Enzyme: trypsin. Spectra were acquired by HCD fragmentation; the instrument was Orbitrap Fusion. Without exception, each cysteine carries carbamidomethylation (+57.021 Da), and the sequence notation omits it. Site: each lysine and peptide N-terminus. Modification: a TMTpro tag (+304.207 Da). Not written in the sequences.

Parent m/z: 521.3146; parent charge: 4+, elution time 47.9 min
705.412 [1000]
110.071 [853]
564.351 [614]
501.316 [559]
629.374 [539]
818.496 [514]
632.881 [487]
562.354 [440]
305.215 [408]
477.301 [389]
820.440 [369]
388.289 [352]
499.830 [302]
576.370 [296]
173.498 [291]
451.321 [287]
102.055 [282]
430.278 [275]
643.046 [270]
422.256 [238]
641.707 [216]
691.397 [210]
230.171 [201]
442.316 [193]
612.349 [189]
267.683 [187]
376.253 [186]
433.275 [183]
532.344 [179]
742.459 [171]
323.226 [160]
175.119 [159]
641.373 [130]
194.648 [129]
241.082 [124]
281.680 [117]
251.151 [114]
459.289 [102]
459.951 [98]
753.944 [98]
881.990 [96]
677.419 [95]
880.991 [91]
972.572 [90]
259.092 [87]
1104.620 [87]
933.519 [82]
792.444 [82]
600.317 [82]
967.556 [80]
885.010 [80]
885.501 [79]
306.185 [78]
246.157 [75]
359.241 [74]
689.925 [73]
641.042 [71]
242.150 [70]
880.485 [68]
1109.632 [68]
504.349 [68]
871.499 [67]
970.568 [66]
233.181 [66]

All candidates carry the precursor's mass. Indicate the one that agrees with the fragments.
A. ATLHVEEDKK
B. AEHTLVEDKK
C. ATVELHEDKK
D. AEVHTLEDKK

C = ATVELHEDKK. b and y ions that find a matching peak: 7 for A, 6 for B, 14 for C and 6 for D.

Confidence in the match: firm, 99%
Matched peaks:
y1 +K 451.321
y2 2+ +K 442.316
y3 2+ +D 499.830
y4 2+ +E 564.351
y5 2+ +H 632.881
y5 3+ 422.256
y6 3+ +L 459.951
y7 2+ +E 753.944
b1 +A 376.253
b2 +T 477.301
b3 +V 576.370
b4 +E 705.412
b5 +L 818.496
b8 2+ +HED 600.317
b2-H2O 459.289
a4 677.419
int(LH) 251.151
Imm-E 102.055
Imm-H 110.071
tag ion 305.215